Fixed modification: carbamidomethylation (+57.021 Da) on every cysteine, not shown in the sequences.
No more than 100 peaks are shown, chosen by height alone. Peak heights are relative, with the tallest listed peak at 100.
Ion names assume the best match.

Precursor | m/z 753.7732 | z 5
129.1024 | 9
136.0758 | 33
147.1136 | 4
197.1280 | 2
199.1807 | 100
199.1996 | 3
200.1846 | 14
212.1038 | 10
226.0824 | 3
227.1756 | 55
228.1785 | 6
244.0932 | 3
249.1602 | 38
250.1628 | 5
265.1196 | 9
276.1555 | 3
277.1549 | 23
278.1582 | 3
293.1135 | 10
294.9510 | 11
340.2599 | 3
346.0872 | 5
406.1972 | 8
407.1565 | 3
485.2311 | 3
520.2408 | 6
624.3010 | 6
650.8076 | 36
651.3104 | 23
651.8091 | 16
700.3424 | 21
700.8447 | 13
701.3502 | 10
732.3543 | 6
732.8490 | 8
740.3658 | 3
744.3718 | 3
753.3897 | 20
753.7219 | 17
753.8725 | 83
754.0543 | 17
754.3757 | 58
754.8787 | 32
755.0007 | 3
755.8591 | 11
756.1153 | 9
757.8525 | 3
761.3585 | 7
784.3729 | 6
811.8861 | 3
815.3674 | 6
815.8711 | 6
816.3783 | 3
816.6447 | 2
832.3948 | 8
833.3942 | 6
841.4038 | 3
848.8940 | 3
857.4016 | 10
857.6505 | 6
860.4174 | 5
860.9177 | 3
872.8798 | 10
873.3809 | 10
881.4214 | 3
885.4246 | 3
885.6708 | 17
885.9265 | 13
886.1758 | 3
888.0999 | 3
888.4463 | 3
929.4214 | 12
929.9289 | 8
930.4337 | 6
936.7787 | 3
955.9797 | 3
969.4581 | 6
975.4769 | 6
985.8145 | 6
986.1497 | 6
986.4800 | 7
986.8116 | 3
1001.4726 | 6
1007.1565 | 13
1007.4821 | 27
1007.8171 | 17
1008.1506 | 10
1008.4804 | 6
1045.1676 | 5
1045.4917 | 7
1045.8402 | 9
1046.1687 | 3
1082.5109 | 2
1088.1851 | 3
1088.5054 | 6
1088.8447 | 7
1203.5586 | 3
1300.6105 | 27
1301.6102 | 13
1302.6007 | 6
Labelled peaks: 147.1136 y_1+ +K, 276.1555 y_2+ +E, 624.3010 y_5+ +GYQ, 761.3585 y_6+ +H, 832.3948 y_7+ +A, 969.4581 y_8+ +H, 485.2311 y_8++, 1203.5586 y_10+ +SF, 1300.6105 y_11+ +P, 650.8076 y_11++, 700.3424 y_12++ +V, 757.8525 y_13++ +D, 815.3674 y_14++ +D, 872.8798 y_15++ +D, 929.4214 y_16++ +I, 936.7787 y_24+++, 1007.1565 y_26+++ +PN, 1045.1676 y_27+++ +N, 1088.1851 y_28+++ +E, 227.1756 b_2+ +II, 340.2599 b_3+ +L, 129.1024 y_1-H2O+, 199.1807 a_2+, 197.1280 internal-VP, 212.1038 internal-NP, 226.0824 internal-EN-H2O, 244.0932 internal-EN, 249.1602 internal-LY-CO, 265.1196 internal-YE-CO, 277.1549 internal-LY, 293.1135 internal-YE, 346.0872 internal-DDD, 406.1972 internal-LYE, 407.1565 internal-YEN, 520.2408 internal-LYEN, 136.0758 imm(Y), 200.1846 a_2+ isotope, 228.1785 b_2+ isotope, 250.1628 internal-LY-CO isotope, 278.1582 internal-LY isotope, 651.3104 y_11++ isotope, 651.8091 y_11++ 2nd isotope, 700.8447 y_12++ isotope, 701.3502 y_12++ 2nd isotope, 815.8711 y_14++ isotope, 816.3783 y_14++ 2nd isotope, 833.3942 y_7+ isotope, 873.3809 y_15++ isotope, 929.9289 y_16++ isotope, 930.4337 y_16++ 2nd isotope, 1007.4821 y_26+++ isotope, 1007.8171 y_26+++ 2nd isotope, 1008.1506 y_26+++ 3rd isotope, 1301.6102 y_11+ isotope
What it could be:
1. IILYENPNFTGKKM(ox)EIIDDDVPSFHAHGYQEK (prob. 99%)
Mods: oxidation on M14
Formula: C170H254N42O53S
Theoretical neutral mass: 3763.8192 Da
Precursor error: +2.8 ppm
Matched intensity: 61%
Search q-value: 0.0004
Taxon: Homo sapiens
Stretches of unproven order: P7-N8, F9-I16, S23-F24, G28-Q30

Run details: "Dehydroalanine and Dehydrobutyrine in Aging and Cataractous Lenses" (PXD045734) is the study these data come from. The analysed material came from Homo sapiens. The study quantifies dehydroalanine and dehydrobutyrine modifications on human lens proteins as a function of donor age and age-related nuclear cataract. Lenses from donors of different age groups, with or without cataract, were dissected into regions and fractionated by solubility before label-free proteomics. Sample conditions: material: lens fiber cells; extract: urea-insoluble fraction; lens region: cortex. Digestion enzyme: trypsin. For these measurements the instrument was Q Exactive and fragmentation was done by HCD.